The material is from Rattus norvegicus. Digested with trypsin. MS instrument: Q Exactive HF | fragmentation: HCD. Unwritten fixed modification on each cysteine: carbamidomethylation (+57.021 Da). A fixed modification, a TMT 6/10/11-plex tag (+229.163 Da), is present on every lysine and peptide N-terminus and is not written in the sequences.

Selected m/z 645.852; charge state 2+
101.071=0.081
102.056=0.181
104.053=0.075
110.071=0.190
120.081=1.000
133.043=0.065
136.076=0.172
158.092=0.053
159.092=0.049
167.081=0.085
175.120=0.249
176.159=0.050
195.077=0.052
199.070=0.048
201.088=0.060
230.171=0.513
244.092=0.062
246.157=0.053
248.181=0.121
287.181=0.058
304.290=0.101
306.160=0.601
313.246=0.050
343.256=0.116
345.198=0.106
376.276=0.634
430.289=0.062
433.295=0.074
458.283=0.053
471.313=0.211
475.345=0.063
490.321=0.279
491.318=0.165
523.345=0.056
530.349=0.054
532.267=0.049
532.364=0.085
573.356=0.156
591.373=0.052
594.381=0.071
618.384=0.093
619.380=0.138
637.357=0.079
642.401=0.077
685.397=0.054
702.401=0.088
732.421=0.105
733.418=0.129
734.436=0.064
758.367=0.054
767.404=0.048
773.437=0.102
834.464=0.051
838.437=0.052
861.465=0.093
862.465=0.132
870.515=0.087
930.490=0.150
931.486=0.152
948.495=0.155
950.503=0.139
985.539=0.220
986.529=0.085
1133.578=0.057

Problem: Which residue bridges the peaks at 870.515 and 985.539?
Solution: Measured gap 115.024 versus residue mass 115.027: a match to aspartate (D).

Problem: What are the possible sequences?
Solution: DILAVEDMR 0.99

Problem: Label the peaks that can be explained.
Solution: 102.056 = Imm-E | 104.053 = Imm-M | 158.092 = y1-NH3 | 175.120 = y1 | 230.171 = intact tag | 306.160 = y2 | 345.198 = b1 | 430.289 = a2 | 458.283 = b2 | 642.401 = b4 | 870.515 = b6 | 985.539 = b7

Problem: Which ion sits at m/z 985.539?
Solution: m/z 985.539 is labelled b7, which refers to the first 7 residues (DILAVED), charge 1+.